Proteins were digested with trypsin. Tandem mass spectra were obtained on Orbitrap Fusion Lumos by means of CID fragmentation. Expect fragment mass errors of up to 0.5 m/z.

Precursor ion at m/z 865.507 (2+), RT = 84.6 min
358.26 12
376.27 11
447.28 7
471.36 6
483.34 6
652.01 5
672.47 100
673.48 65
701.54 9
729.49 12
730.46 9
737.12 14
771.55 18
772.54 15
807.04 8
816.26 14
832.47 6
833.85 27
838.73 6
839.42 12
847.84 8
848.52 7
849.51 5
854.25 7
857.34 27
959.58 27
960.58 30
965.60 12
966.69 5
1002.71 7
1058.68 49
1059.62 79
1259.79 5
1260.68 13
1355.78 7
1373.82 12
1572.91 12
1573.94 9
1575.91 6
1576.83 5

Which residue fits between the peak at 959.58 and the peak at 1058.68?
The spacing of 99.10 matches valine (V), whose residue mass is 99.07.

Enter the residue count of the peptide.
Residue count: 12.

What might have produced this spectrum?
(+229.16)-QLGSNMVVPQAK(+229.16) (high)

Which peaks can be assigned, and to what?
672.47 [y4] | 1058.68 [b8] | 959.58 [b7] | 857.34 [parent-NH3^2] | 771.55 [y5] | 729.49 [b5] | 358.26 [b1] | 376.27 [y1] | 701.54 [a5] | 447.28 [y2] | 1355.78 [y11-NH3] | 471.36 [b2] | 832.47 [a6] | 1259.79 [y10]

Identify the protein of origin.
Zinc finger ZZ-type and EF-hand domain-containing protein 1 (ZZEF1, O43149), residues 1229 to 1240.